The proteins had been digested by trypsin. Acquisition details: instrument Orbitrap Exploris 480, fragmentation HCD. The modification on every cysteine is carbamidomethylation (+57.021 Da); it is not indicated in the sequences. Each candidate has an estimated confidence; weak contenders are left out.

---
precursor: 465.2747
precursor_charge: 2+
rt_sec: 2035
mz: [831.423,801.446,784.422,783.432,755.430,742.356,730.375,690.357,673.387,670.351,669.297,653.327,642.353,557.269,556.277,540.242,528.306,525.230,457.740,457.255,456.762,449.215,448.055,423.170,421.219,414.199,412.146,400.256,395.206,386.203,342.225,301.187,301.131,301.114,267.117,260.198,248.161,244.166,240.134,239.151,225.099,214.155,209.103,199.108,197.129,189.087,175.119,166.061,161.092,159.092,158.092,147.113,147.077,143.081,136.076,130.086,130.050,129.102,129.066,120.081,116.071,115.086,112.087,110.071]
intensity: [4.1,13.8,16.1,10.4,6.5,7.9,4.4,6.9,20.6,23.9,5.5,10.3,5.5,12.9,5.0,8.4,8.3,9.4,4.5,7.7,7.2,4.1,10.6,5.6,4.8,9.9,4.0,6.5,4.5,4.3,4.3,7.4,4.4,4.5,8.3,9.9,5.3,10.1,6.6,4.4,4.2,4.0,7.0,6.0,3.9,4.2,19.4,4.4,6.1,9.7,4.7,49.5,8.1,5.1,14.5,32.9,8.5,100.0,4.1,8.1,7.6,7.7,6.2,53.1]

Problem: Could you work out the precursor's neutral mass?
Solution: From (m/z − 1.00728) × 2 we get 928.535 Da.

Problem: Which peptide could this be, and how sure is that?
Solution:
- KQGENLIK - 99%

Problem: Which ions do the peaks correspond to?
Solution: y1 (147.11); y2 (260.20); y4^2 (244.17); y6 (673.39); y7 (801.45); b5 (557.27); b6 (670.35); b7 (783.43); y1-H2O (129.10); y1-NH3 (130.09); y7-NH3 (784.42); b2-H2O (239.15); b2-NH3 (240.13); b5-NH3 (540.24); b6-NH3 (653.33); a6 (642.35); parent-NH3^2 (456.76); int GEN (301.11); int GENL (414.20)

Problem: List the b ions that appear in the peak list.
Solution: b5, b6 and b7.

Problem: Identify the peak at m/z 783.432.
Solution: You are looking at b7 at m/z 783.432, which corresponds to the first 7 residues (KQGENLI), charge 1+.

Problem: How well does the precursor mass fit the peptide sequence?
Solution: The expected m/z is 465.2744, making the error +0.7 ppm.